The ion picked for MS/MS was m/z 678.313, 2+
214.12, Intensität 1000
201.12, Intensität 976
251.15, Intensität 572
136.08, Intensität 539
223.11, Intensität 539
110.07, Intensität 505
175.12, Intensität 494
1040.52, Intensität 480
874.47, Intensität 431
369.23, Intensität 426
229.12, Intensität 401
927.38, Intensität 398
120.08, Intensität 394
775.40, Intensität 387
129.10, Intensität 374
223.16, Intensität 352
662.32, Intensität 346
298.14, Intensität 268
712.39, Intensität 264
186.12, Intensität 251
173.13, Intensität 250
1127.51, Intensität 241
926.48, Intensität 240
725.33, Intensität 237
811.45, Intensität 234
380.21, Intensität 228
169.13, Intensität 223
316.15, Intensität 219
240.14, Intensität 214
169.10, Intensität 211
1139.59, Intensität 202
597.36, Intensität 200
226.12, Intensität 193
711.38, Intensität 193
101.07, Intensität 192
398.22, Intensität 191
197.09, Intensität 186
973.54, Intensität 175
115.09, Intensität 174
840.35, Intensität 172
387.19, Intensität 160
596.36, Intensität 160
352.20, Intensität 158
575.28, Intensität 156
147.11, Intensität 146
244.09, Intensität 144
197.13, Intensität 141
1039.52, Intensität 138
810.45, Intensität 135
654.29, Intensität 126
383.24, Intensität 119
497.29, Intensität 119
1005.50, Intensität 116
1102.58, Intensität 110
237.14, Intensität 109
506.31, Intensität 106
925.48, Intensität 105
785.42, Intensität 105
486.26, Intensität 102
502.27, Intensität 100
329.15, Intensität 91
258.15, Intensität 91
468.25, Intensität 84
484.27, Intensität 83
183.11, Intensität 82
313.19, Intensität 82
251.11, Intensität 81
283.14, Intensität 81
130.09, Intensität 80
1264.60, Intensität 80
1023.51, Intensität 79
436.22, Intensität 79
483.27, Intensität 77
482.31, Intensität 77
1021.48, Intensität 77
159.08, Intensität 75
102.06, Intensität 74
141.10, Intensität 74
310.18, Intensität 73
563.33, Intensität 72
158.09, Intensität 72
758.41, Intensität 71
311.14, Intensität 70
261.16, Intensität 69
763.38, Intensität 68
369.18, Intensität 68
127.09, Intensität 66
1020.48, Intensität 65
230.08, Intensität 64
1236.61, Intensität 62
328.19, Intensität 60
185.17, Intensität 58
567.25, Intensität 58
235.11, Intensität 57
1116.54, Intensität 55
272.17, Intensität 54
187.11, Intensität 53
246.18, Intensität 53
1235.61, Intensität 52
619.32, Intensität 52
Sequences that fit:
1. DISLSDASMSSSR | 0.99
Calculated monoisotopic mass: 1354.6035 Da
Matched intensity: 17%
Cleavages seen: 7 of 12
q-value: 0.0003
Measured neutral mass: 1354.611 Da
Peaks accounted for: {"175.12": "y(1)", "436.22": "y(4)", "654.29": "y(6)", "725.33": "y(7)", "840.35": "y(8)", "1127.51": "y(11)", "229.12": "b(2)", "316.15": "b(3)", "158.09": "y(1)-NH3", "298.14": "b(3)-H2O", "201.12": "a(2)"}

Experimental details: Sample origin: Candida albicans. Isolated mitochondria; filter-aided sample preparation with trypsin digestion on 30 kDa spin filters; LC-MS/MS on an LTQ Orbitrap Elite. Experimental condition: material: isolated mitochondria; extract: FASP trypsin digest. For digestion, trypsin was used. Instrument used: LTQ Orbitrap Elite. Fragmentation used: HCD.